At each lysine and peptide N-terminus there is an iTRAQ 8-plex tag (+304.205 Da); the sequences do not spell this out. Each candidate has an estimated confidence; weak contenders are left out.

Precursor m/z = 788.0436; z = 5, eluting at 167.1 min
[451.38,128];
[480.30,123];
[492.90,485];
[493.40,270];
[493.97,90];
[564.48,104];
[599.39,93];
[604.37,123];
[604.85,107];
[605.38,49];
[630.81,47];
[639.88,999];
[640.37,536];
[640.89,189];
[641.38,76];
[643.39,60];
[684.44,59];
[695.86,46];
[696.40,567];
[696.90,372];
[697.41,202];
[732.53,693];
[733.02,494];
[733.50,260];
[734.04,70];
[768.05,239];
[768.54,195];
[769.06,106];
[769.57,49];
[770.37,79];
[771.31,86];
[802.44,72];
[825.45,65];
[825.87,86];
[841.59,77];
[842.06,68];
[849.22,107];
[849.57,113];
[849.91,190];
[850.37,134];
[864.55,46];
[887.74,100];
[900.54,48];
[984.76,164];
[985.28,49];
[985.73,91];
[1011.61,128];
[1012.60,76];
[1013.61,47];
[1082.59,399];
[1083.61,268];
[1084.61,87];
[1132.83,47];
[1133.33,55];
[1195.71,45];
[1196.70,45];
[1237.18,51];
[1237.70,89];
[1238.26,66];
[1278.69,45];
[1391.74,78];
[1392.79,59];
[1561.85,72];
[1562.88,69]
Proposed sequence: TEADTEQQALPLPDLAEQFAPPDVAPPLLIK, high, 90%
Modifications: only the fixed ones
Elemental formula: C165[13C]14H287N41[15N]2O55
Calculated monoisotopic mass: 3935.1393 Da
Cleavages seen: 10 of 30
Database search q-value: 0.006
Observed mass: 3935.182 Da
Residues whose order the peaks leave open: T1-A9, P11-P13, D14-Q18, P21-A25, P27-L29
Assigned peaks:
[451.38,128] "y1+";
[480.30,123] "?";
[492.90,485] "y6++";
[493.40,270] "?";
[493.97,90] "?";
[564.48,104] "y2+";
[599.39,93] "?";
[604.37,123] "?";
[604.85,107] "?";
[605.38,49] "?";
[630.81,47] "?";
[639.88,999] "b9++";
[640.37,536] "?";
[640.89,189] "?";
[641.38,76] "?";
[643.39,60] "?";
[684.44,59] "?";
[695.86,46] "?";
[696.40,567] "b10++";
[696.90,372] "?";
[697.41,202] "?";
[732.53,693] "y11++";
[733.02,494] "?";
[733.50,260] "?";
[734.04,70] "?";
[768.05,239] "y12++";
[768.54,195] "?";
[769.06,106] "?";
[769.57,49] "?";
[770.37,79] "?";
[771.31,86] "?";
[802.44,72] "?";
[825.45,65] "?";
[825.87,86] "?";
[841.59,77] "y13++";
[842.06,68] "?";
[849.22,107] "?";
[849.57,113] "?";
[849.91,190] "b13++";
[850.37,134] "?";
[864.55,46] "?";
[887.74,100] "y5+";
[900.54,48] "?";
[984.76,164] "y6+";
[985.28,49] "?";
[985.73,91] "?";
[1011.61,128] "?";
[1012.60,76] "?";
[1013.61,47] "?";
[1082.59,399] "?";
[1083.61,268] "?";
[1084.61,87] "?";
[1132.83,47] "?";
[1133.33,55] "?";
[1195.71,45] "?";
[1196.70,45] "?";
[1237.18,51] "b20++";
[1237.70,89] "?";
[1238.26,66] "?";
[1278.69,45] "b9+";
[1391.74,78] "?";
[1392.79,59] "?";
[1561.85,72] "?";
[1562.88,69] "?"

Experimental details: The biological source of the sample is Mus musculus. The study asks which proteins bind neuronal PI3K in response to astrocyte-secreted signals. Conditions of this sample: strain: Ht22; material: cells; extract: PI3K p85 immunoprecipitate; mixed channels: astrocyte conditioned media x3, cell-free media x3, blocking-peptide negative control. Peptides were generated by digestion with trypsin. Mass spectrometer Orbitrap Fusion, fragmentation CID. Fragments were measured at unit resolution, so match them within 0.5 m/z.